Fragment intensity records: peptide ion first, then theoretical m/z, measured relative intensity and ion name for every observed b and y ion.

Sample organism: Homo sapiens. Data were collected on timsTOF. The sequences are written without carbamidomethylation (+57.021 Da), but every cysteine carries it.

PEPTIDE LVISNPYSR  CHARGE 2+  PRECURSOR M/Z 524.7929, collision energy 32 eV
    425.2143,42 "y3+"
    522.2671,68 "y4+"
    636.3100,100 "y5+"
    723.3420,95 "y6+"
    836.4261,65 "y7+"
    935.4945,42 "y8+"

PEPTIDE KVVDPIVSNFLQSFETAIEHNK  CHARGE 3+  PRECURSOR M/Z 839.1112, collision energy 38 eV
    398.2146,55 "y3+"
    442.2660,39 "b4+"
    527.2573,46 "y4+"
    640.3413,17 "y5+"
    652.3175,46 "y11++"
    652.4028,72 "b6+"
    670.8823,46 "b12++"
    711.3784,100 "y6+"
    751.4713,28 "b7+"
    812.4261,52 "y7+"
    838.5033,28 "b8+"
    882.9312,75 "y15++"
    902.9776,65 "b16++"
    941.4687,75 "y8+"
    952.5462,38 "b9+"
    1037.5338,54 "y18++"
    1088.5371,13 "y9+"
    1099.6146,12 "b10+"
    1175.5691,13 "y10+"
    1303.6277,36 "y11+"
    1427.7893,6 "b13+"

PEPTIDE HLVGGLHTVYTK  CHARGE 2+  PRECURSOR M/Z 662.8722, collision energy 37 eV
    251.1503,82 "b2+"
    350.2187,99 "b3+"
    407.2401,69 "b4+"
    411.2238,69 "y3+"
    464.2616,81 "b5+"
    510.2922,50 "y4+"
    577.3456,57 "b6+"
    611.3399,74 "y5+"
    714.4045,64 "b7+"
    748.3988,49 "y6+"
    815.4523,49 "b8+"
    914.5207,51 "b9+"
    975.5258,100 "y9+"
    1074.5942,55 "y10+"
    1077.5840,49 "b10+"
    1187.6783,78 "y11+"

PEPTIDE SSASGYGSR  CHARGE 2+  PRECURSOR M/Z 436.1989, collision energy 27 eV
    262.1510,60 "y2+"
    319.1725,83 "y3+"
    482.2358,12 "y4+"
    539.2573,36 "y5+"
    626.2892,100 "y6+"
    697.3264,83 "y7+"
    784.3584,68 "y8+"

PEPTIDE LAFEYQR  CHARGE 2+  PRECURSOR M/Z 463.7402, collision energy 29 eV
    303.1775,55 "y2+"
    466.2408,42 "y3+"
    595.2834,100 "y4+"
    742.3519,96 "y5+"
    813.3890,90 "y6+"

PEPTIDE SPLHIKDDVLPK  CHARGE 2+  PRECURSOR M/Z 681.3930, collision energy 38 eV
    244.1656,89 "y2+"
    298.1761,100 "b3+"
    357.2496,51 "y3+"
    435.2350,44 "b4+"
    456.3181,68 "y4+"
    548.3191,57 "b5+"
    571.3450,38 "y5+"
    676.4141,20 "b6+"
    686.3719,34 "y6+"
    791.4410,34 "b7+"
    814.4669,30 "y7+"
    906.4680,6 "b8+"
    927.5510,79 "y8+"
    1005.5364,40 "b9+"
    1064.6099,78 "y9+"
    1118.6205,33 "b10+"